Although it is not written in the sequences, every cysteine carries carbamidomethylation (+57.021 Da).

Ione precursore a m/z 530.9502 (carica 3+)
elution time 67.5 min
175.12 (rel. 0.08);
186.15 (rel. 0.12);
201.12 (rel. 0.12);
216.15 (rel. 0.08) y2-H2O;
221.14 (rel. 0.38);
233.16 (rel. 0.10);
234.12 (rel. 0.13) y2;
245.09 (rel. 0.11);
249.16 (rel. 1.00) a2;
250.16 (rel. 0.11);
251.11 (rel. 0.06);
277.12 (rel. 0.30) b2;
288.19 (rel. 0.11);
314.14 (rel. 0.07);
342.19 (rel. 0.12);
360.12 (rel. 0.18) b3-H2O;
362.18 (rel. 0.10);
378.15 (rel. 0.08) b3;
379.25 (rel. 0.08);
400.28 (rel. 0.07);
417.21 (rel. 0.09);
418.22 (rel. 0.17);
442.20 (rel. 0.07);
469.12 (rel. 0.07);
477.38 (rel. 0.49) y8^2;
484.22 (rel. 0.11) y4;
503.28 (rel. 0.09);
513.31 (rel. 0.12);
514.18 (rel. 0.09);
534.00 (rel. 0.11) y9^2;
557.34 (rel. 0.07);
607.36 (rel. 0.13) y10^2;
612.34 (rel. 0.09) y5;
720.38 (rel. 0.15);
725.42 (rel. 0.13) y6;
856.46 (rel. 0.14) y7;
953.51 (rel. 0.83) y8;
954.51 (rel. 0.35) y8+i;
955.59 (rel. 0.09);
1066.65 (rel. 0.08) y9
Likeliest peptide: FETFLPMLQHISK
Probability: 99%
Mods: none
Chemical formula: C75H115N17O19S
Calculated monoisotopic mass: 1589.8276 Da
Mass error: +0.7 ppm
Explained intensity: 62%
Bond coverage: 9 of 12
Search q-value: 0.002
Protein's organism: Homo sapiens
Order not fixed by the main ion series: F1-E2, H10-I11, S12-K13

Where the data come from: Sample: Homo sapiens. Conditions of this sample: material: skeletal muscle biopsy; clinical group: healthy (no neuromuscular disorder); extract: whole tissue protein lysate, tryptic digest. Enzyme used for proteolysis: trypsin. Instrument: Orbitrap Fusion Lumos (fragmentation by HCD). Expect fragment mass errors of up to 0.5 m/z.